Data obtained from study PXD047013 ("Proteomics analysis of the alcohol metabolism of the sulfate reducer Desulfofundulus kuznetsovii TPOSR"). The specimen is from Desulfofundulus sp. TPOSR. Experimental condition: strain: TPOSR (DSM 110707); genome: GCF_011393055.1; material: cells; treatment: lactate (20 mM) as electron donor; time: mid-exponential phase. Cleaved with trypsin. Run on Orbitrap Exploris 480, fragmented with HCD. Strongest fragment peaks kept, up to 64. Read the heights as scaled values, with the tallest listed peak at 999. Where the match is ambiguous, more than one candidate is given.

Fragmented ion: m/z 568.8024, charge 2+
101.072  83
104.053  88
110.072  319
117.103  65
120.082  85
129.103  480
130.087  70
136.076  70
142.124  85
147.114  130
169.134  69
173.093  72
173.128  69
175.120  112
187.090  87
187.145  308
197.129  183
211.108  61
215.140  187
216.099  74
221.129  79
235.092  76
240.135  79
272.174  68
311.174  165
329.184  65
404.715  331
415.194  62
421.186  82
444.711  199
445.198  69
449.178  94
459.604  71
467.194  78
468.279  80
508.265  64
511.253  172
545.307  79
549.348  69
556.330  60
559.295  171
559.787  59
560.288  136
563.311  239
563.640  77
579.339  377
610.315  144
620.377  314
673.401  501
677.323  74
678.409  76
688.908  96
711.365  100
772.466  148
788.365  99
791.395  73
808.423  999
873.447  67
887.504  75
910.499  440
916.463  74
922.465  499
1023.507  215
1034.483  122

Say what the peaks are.
y1 +K 147.11, y4 +NSY 511.25, y5 +V 610.32, y6 +T 711.37, y7 +P 808.42, y7^2 404.72, y8 +N 922.47, y9 +T 1023.51, b2 +IT 215.14, b3 +N 329.18, y1-H2O 129.10, y1-NH3 130.09, y7-NH3 791.40, b2-H2O 197.13, b3-H2O 311.17, a2 187.15, precursor-NH3^2 560.29, immonium Y 136.08

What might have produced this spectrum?
#1 ITNPTVNSYK [near certain, 99%]

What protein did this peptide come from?
Glutamine synthetase (SAMN02745219_02635, A0A1M6JKN4, Desulfofundulus thermosubterraneus), residues 287 to 296.

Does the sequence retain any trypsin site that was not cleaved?
Missed sites: 0.

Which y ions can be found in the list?
y1, y4, y5, y6, y7, y8 and y9.

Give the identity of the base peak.
The identity of the m/z 808.423 peak is y7: the last 7 residues (PTVNSYK), charge 1+.